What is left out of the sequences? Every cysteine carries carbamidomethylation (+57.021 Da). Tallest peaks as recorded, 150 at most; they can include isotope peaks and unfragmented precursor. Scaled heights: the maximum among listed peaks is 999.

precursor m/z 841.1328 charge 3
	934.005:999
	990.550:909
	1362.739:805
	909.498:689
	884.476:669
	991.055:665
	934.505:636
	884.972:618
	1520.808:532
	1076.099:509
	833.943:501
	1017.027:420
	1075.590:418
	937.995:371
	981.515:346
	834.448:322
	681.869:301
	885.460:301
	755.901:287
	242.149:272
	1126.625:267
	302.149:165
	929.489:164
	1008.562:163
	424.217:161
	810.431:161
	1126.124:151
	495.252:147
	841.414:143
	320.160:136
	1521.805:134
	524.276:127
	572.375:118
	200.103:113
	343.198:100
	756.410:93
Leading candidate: AAGATGLLVTGVPEAELLPGERPFR 0.90
PTMs: none | Mass error: +2.6 ppm | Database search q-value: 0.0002 | Protein match: Benzoate-CoA ligase (RAM_35745, A0A9R0P3P3) | Taxon: Amycolatopsis mediterranei | Precursor neutral mass: 2520.377 Da | Residues whose order the peaks leave open: A1-G3, G6-L7, G11-V12, P13-R25
Fragment ions:
  200.103 b3+
  524.276 b7-H2O+
  755.901 y13++
  833.943 y15++
  834.448 y15++ 13C
  884.476 y16++
  884.972 y16++ 13C
  934.005 y17++
  934.505 y17++ 13C
  990.550 y18++
  991.055 y18++ 13C
  1075.590 y20++
  1076.099 y20++ 13C
  1126.124 y21++
  1126.625 y21++ 13C
Probably mixed in: AVATFASGPTVGTPEQVAEHLAALGK, charge 3, m/z 841.45; its peaks: b3+ 242.149, b4+ 343.198, y6+ 572.375, y13+ 1362.739, y15+ 1520.808

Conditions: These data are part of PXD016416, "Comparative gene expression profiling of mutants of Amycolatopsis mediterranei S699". The biological source of the sample is Amycolatopsis mediterranei S699. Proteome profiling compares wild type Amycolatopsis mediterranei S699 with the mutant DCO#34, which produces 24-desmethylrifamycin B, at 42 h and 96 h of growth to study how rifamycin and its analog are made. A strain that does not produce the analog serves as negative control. The sample: material: cells. The proteins had been digested by trypsin. Which instrument? Q Exactive.